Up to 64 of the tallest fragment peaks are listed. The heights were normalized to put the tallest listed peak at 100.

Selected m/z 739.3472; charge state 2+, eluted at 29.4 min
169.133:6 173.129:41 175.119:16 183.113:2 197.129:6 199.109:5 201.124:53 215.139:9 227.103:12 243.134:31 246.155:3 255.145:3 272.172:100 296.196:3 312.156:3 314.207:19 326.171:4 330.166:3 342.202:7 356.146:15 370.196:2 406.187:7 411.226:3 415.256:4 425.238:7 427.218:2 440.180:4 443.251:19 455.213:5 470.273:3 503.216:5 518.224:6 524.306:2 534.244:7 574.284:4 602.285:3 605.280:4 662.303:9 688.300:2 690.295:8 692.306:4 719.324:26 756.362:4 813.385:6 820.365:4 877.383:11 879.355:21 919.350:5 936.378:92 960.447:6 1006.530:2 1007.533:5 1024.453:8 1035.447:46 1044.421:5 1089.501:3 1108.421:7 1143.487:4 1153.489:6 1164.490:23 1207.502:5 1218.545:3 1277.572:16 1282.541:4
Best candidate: TVLEVGC[Carbamidomethyl]GGAQC[Carbamidomethyl]AR, 0.99
Modified residues: carbamidomethylation on C7 and carbamidomethylation on C12
Elemental formula: C58H100N20O21S2
Explained intensity: 63%
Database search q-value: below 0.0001
Source protein: SAM-dependent methyltransferase (FRAAL0751, Q0RSN7)
Observed mass: 1476.680 Da
Residues whose order the peaks leave open: T1-V2
Fragment annotation: 173.129 (a2) | 175.119 (y1) | 183.113 (b2-H2O) | 201.124 (b2) | 215.139 (internal LE-CO) | 243.134 (internal LE) | 246.155 (y2) | 296.196 (b3-H2O) | 314.207 (b3) | 342.202 (internal VLE) | 406.187 (y3) | 415.256 (a4) | 425.238 (b4-H2O) | 440.180 (y8²⁺) | 443.251 (b4) | 518.224 (y10²⁺) | 524.306 (b5-H2O) | 534.244 (y4) | 605.280 (y5) | 662.303 (y6) | 719.324 (y7) | 879.355 (y8) | 919.350 (y9-NH3) | 936.378 (y9) | 1035.447 (y10) | 1164.490 (y11) | 1277.572 (y12)
Another precursor seems to contribute: VPEEFGGAGM[Oxidation]TDPR, charge 2, m/z 739.83; its peaks: 197.129 (b2) | 272.172 (y2) | 326.171 (b3) | 455.213 (b4) | 602.285 (b5) | 692.306 (y6) | 820.365 (y8) | 877.383 (y9) | 1024.453 (y10) | 1153.489 (y11) | 1282.541 (y12)

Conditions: Origin (species): Frankia alni ACN14a. Experimental condition: strain: ACN14a. The proteins underwent trypsin digestion. Analysis was carried out on Q Exactive.